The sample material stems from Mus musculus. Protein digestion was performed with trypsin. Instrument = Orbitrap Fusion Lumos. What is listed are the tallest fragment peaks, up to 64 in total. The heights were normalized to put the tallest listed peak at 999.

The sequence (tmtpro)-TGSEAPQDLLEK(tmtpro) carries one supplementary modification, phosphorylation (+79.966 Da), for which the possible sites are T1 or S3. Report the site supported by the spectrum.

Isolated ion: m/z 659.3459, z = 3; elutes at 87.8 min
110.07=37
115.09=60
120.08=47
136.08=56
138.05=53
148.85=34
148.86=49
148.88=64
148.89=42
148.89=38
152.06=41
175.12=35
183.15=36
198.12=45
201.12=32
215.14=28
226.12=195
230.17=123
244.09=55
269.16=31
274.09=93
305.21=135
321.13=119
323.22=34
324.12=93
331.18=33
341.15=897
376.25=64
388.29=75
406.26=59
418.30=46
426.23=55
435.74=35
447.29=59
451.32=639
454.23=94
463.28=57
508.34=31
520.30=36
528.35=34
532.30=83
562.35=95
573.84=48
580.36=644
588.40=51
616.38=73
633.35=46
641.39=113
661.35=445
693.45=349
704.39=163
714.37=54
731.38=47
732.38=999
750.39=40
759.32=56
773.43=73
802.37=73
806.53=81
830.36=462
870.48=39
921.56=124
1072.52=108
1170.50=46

With the modification at S3, the peptide reads (tmtpro)-TGS(ph)EAPQDLLEK(tmtpro). A fit to b1 at 406.26 and b2 at 463.28 is obtained with S3 and not with T1.

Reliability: very strong
Assignments:
198.12,int. PQ-CO
226.12,int. PQ
244.09,int. QD
305.21,cleaved tag
341.15,int. PQD
406.26,b1
451.32,y1
454.23,int. PQDL
463.28,b2
532.30,b3-H3PO4
562.35,y2-H2O
573.84,y7²⁺
580.36,y2
661.35,b4-H3PO4
693.45,y3
732.38,b5-H3PO4
759.32,b4
802.37,a5
806.53,y4
830.36,b5
921.56,y5
1072.52,b8-H3PO4
1170.50,b8